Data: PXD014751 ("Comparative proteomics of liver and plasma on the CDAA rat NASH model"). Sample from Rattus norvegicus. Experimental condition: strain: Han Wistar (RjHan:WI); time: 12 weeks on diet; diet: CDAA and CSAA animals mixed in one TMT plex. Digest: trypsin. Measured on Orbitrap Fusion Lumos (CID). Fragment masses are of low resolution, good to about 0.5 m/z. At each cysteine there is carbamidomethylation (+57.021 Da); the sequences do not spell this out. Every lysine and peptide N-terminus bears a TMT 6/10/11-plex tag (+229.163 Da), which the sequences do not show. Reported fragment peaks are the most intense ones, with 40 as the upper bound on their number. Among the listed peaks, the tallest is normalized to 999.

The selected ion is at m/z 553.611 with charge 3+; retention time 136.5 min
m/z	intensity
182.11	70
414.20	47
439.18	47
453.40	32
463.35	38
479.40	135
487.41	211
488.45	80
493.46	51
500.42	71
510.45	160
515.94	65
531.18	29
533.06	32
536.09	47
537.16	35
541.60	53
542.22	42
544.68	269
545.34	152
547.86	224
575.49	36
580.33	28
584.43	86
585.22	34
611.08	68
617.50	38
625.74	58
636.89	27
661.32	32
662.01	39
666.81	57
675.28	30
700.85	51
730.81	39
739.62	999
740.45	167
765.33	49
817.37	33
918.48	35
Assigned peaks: 182.11 [y1]; 439.18 [y3]; 510.45 [y4]; 414.20 [b2]; 675.28 [b5]; 453.40 [b7^2]; 575.49 [b9^2]; 661.32 [b11^2]; 739.62 [b12^2]; 547.86 [prec-H2O^3]
Possible peptides: {"IAFGGETDEATRY": "70%"}